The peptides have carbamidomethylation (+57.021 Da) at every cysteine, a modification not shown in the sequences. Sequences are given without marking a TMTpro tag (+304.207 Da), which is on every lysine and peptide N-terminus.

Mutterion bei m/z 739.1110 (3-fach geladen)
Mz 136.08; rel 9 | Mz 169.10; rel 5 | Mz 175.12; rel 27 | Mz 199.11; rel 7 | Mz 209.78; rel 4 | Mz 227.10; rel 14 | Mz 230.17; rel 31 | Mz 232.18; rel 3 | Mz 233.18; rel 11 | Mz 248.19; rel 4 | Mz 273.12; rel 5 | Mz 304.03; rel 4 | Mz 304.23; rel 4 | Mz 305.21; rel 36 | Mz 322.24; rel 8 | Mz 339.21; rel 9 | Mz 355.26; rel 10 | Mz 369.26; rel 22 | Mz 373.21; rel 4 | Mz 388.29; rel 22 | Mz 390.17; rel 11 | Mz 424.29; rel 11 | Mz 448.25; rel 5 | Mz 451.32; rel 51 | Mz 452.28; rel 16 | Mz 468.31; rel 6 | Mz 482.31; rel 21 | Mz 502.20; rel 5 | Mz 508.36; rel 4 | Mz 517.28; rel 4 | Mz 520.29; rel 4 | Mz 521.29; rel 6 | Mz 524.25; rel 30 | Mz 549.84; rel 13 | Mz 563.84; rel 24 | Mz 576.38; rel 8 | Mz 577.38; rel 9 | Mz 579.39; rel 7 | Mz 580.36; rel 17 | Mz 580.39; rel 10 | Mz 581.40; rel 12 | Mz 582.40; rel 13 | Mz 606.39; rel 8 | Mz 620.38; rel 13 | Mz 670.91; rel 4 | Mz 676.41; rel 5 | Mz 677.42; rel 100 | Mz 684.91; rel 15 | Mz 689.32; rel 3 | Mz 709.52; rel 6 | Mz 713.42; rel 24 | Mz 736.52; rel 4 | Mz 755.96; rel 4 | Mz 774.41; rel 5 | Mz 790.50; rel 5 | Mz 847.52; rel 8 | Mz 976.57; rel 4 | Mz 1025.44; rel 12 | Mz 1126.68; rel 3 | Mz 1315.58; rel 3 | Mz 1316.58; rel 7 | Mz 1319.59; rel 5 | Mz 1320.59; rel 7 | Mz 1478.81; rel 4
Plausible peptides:
- KPEYLEGLPEK (99%)
Mods: only the fixed ones
Share of listed intensity explained: 52%
Bond coverage: 9 of 10
Fragment matches: 136.08: imm. Y, 199.11: internal PE-28, 227.10: internal PE, 305.21: intact tag, 339.21: y3^2, 369.26: b1^2, 390.17: internal PEY, 451.32: y1, 482.31: b3^2, 563.84: b4^2, 580.36: y2, 620.38: b5^2, 677.42: y3, 684.91: b6^2, 689.32: internal PEYLEG, 709.52: a1, 713.42: b7^2, 790.50: y4, 847.52: y5, 976.57: y6, 1126.68: b4, 1478.81: y10

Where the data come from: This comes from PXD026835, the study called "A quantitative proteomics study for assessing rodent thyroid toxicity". Sample species: Rattus norvegicus. The sample: strain: Wistar (RjHan:WI), male; material: liver; fraction: 1. The protein sample was treated with trypsin for digestion. Precursors were fragmented using HCD; instrument: Q Exactive HF.